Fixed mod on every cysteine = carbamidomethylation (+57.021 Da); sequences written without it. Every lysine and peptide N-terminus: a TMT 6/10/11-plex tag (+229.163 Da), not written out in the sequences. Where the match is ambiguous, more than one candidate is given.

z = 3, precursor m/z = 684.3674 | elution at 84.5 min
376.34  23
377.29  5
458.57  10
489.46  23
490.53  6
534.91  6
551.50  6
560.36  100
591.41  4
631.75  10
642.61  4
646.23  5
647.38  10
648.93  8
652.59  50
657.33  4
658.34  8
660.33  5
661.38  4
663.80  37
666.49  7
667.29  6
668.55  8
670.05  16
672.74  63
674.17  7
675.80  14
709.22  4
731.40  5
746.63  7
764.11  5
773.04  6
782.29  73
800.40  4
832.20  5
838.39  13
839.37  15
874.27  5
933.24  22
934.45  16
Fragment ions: {"y1 +K": 376.34, "y2 +L": 489.46, "y3 +A": 560.36, "b5": 731.40, "b7 +TT": 933.24, "b12++": 782.29, "b13++ +L": 838.39, "y1 isotope": 377.29, "y2 isotope": 490.53}
Match: TEAAETTPM[Oxidation]WQALK - very high, 99%
PTMs: oxidation on M9
Formula: C85[13C]8H149N19[15N]2O28S
Calculated monoisotopic mass: 2050.0811 Da
Intensity explained: 43%
Source protein: Adenosine 3'-phospho 5'-phosphosulfate transporter 1 (SLC35B2, Q8TB61)
Taxon: Homo sapiens

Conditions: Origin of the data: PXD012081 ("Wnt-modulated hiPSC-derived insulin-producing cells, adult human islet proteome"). Species of origin: Homo sapiens. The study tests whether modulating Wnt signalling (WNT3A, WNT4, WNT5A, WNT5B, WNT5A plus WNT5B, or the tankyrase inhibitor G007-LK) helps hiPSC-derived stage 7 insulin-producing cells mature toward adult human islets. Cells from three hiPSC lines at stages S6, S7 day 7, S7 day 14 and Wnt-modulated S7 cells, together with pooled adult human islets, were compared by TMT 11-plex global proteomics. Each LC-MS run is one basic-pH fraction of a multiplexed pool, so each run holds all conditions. The sample: run type: fraction series; material: hiPSC-derived pancreatic endocrine cells and adult pancreatic islets (mixed in TMT pool); extract: basic pH reversed-phase peptide fraction. Digestion of the proteins employed trypsin. The measurements used Orbitrap Fusion as the mass spectrometer and CID for fragmentation. Low-resolution MS/MS; allow 0.5 m/z on fragment masses.